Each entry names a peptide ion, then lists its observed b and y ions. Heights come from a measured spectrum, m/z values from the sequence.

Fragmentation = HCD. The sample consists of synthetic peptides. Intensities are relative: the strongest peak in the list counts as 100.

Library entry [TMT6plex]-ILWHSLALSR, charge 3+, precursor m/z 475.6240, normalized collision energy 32
175.119	15	y1
262.151	3	y2
343.254	17	b1
375.235	10	y3
390.242	30	b4^2
392.227	15	y7^2
433.758	33	b5^2
446.272	38	y4
456.338	52	b2
485.267	2	y8^2
490.300	4	b6^2
525.819	6	b7^2
559.356	43	y5
582.361	1	b8^2
625.877	1	b9^2
642.418	38	b3
646.388	100	y6
779.477	2	b4
783.447	11	y7
969.526	1	y8

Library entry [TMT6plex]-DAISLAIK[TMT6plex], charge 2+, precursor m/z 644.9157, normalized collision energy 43
345.197	99	b1
376.276	90	y1
416.234	100	b2
489.360	38	y2
529.318	50	b3
560.397	38	y3
616.350	58	b4
673.481	13	y4
729.434	34	b5
760.513	27	y5
800.472	42	b6
873.597	6	y6
913.556	8	b7
944.634	7	y7

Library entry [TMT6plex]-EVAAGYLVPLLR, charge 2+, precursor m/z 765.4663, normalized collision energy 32
175.119	74	y1
288.203	6	y2
359.213	100	b1
401.287	2	y3
458.281	66	b2
498.340	51	y4
529.318	56	b3
597.408	12	y5
600.355	42	b4
657.377	29	b5
710.492	14	y6
820.440	59	b6
873.556	12	y7
930.577	44	y8
933.524	70	b7
1001.614	42	y9
1032.593	100	b8
1072.651	64	y10
1171.720	57	y11
1242.729	8	b10
1355.814	11	b11

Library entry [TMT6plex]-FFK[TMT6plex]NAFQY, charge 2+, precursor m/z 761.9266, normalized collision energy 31
182.081	3	y1
310.140	5	y2
377.239	17	b1
498.308	23	b4^2
524.307	8	b2
533.826	53	b5^2
607.360	64	b6^2
671.390	100	b7^2
881.565	5	b3
995.608	8	b4
999.546	11	y6
1066.645	18	b5
1146.615	17	y7
1213.713	15	b6

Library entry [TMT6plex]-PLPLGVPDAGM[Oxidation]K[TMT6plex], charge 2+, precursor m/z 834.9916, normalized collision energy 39
327.223	7	b1
376.276	21	y1
440.307	100	b2
523.311	1	y2
537.360	4	b3
580.333	2	y3
650.444	15	b4
651.370	8	y4
707.465	33	b5
806.534	28	b6
863.449	12	y6
1018.613	8	b8
1089.651	1	b9
1146.672	2	b10
1229.676	4	y10

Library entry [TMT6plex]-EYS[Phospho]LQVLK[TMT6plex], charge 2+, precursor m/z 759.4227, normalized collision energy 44
359.213	100	b1
376.276	79	y1
489.360	48	y2
522.276	28	b2
588.428	25	y3
716.487	10	y4
829.571	5	y5

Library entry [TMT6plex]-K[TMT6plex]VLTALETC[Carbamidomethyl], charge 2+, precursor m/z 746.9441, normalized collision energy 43
179.048	71	y1
280.096	20	y2
450.818	100	b4^2
486.336	76	b5^2
542.878	19	b6^2
587.428	30	b1
607.400	9	b7^2
657.924	2	b8^2
686.497	14	b2
799.581	13	b3
900.628	16	b4
971.665	13	b5
1084.749	4	b6
1213.792	2	b7

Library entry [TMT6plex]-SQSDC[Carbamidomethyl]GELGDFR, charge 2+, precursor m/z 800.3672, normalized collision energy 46
175.119	42	y1
317.202	16	b1
322.187	100	y2
437.214	1	y3
445.261	11	b2
477.211	3	y8^2
494.236	2	y4
532.293	5	b3
607.320	4	y5
647.320	21	b4
793.384	2	y7
807.350	5	b5
864.372	8	b6
953.415	5	y8
993.414	6	b7

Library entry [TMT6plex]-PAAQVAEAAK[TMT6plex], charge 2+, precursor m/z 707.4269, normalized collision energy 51
327.223	8	b1
376.276	65	y1
398.260	100	b2
447.313	24	y2
469.297	80	b3
518.350	21	y3
597.356	85	b4
647.393	8	y4
696.424	23	b5
718.430	9	y5
767.461	9	b6
817.498	4	y6
896.504	7	b7
967.541	4	b8

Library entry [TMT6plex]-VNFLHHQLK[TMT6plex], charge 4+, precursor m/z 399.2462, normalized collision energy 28
245.184	3	y2^2
297.850	6	y5^3
309.213	2	y3^2
326.522	4	b6^3
329.239	25	b1
335.545	4	y6^3
369.208	11	b7^3
376.276	98	y1
377.742	52	y4^2
384.568	5	y7^3
406.903	2	b8^3
420.750	7	b5^2
443.282	77	b2
446.272	100	y5^2
489.280	24	b6^2
489.360	27	y2
502.814	21	y6^2
553.309	24	b7^2
576.348	6	y7^2
590.350	45	b3
617.418	18	y3
633.369	1	y8^2
703.434	6	b4
754.477	5	y4
840.493	13	b5

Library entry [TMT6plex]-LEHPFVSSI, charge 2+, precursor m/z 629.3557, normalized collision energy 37
110.071	4	imm(H)
132.102	2	y1
219.134	6	y2
306.166	2	y3
343.254	6	b1
353.708	19	b4^2
427.242	44	b5^2
472.297	34	b2
476.776	13	b6^2
520.292	4	b7^2
609.356	100	b3
649.356	2	y6
706.409	1	b4
853.477	4	b5